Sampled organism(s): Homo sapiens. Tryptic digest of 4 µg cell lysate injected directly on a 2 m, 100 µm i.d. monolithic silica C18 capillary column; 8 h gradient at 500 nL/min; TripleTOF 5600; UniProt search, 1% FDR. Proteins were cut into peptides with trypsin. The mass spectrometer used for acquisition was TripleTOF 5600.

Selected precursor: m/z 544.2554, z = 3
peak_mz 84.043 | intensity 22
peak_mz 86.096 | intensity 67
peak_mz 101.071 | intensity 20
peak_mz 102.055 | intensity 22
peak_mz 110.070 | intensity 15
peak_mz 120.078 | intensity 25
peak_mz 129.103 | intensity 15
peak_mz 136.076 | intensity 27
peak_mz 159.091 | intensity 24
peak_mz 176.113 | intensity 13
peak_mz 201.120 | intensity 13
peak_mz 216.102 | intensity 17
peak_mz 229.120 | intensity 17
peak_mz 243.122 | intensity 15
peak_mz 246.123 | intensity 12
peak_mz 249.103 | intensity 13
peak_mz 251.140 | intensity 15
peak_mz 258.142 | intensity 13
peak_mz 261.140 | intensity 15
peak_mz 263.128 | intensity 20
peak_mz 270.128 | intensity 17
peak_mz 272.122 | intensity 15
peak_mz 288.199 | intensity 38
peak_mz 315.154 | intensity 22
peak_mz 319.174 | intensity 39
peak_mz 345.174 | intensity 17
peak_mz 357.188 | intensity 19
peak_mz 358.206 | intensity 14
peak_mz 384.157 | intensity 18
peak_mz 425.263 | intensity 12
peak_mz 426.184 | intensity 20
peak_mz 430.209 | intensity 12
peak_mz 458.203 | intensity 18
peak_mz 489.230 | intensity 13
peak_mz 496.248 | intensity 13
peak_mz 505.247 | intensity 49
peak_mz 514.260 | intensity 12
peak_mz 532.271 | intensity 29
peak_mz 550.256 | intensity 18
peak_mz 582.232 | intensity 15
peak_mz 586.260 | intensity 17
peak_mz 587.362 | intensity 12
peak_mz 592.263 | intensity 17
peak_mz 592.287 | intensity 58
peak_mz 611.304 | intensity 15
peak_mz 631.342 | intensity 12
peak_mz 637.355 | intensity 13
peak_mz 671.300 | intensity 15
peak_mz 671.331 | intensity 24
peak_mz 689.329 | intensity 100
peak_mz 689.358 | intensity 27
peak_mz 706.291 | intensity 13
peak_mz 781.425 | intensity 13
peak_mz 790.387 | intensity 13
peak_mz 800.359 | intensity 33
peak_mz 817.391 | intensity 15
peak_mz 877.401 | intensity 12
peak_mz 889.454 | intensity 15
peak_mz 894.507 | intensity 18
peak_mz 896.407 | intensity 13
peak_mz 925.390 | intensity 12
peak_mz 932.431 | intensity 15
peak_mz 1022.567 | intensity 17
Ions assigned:
319.174  y3
505.247  y4
592.287  y5
689.329  y6
345.174  y6(2+)
817.391  y7
932.431  y8
272.122  b3
458.203  b4
586.260  b5
671.331  y6-18
800.359  y7-17
514.260  y9-18(2+)
925.390  b8-17
430.209  a4
84.043  immonium E-18
86.096  immonium L/I
101.071  immonium Q
102.055  immonium E
159.091  immonium W
Top hit: AAEWQLDQPSWSGR (99%)
Mods: none
Calculated monoisotopic mass: 1629.7536 Da
Cleavages seen: 9 of 13
Observed mass: 1629.744 Da